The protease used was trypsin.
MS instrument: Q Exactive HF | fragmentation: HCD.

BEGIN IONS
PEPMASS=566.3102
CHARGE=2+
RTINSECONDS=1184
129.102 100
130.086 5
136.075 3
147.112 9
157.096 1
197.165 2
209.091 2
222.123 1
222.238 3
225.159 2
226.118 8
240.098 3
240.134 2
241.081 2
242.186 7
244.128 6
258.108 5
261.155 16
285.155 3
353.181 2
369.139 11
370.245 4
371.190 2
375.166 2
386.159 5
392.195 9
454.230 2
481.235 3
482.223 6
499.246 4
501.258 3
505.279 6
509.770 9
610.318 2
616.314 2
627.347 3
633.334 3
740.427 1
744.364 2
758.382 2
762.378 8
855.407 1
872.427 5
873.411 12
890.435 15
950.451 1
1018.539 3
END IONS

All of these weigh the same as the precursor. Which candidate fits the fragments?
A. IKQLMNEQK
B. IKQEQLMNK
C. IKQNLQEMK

IKQEQLMNK, labeled B.

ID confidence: 99%
Fragment assignments: y1-H2O 129.102 | y1-NH3 130.086 | y1 147.112 | b2-NH3 225.159 | int QE-H2O 240.098 | b2 242.186 | y2-NH3 244.128 | int QE 258.108 | y2 261.155 | int EQL-H2O 353.181 | b3 370.245 | int EQL 371.190 | y3-NH3 375.166 | y3 392.195 | int QEQL 499.246 | y8-NH3(2+) 501.258 | y4 505.279 | y8(2+) 509.770 | b5-NH3 610.318 | y5-NH3 616.314 | b5 627.347 | y5 633.334 | b6 740.427 | y6-H2O 744.364 | y6 762.378 | y7-H2O 872.427 | y7-NH3 873.411 | y7 890.435 | y8 1018.539